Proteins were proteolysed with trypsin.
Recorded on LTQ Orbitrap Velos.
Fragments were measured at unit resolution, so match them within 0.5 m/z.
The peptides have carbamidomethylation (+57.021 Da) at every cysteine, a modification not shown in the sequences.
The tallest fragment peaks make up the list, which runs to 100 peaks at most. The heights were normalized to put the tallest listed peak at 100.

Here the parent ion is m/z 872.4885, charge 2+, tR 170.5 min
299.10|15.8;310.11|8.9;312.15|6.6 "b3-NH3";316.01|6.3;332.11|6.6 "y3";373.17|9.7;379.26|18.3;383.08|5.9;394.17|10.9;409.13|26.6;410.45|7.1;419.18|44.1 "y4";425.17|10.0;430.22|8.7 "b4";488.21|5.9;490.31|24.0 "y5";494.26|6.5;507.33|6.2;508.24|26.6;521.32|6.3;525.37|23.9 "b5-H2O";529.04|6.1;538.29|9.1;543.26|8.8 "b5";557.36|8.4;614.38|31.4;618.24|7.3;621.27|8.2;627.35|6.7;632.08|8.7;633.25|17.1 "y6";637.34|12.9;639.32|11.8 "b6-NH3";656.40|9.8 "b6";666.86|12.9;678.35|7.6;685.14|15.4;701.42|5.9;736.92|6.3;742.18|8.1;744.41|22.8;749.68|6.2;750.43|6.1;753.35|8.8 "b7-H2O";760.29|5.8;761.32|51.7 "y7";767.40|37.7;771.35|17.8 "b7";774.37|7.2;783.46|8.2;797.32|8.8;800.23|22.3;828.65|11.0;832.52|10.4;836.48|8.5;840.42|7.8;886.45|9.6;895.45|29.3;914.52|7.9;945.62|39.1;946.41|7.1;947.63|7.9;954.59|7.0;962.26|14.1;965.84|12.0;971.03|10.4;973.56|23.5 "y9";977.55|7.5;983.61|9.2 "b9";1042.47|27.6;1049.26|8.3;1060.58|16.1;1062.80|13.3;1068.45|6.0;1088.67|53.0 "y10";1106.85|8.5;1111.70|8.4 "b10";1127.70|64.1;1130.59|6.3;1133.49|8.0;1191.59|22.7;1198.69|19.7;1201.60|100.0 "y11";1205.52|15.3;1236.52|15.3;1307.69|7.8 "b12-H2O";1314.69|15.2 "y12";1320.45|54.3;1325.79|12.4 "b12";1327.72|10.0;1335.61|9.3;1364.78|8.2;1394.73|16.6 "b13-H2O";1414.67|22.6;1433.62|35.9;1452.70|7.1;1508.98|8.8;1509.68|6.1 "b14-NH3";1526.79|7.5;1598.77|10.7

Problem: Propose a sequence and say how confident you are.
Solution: LSQTILDLVQE[Methyl]ASNAK (confidence 90%)

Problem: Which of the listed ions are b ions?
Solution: b4, b5, b6, b7, b9, b10 and b12.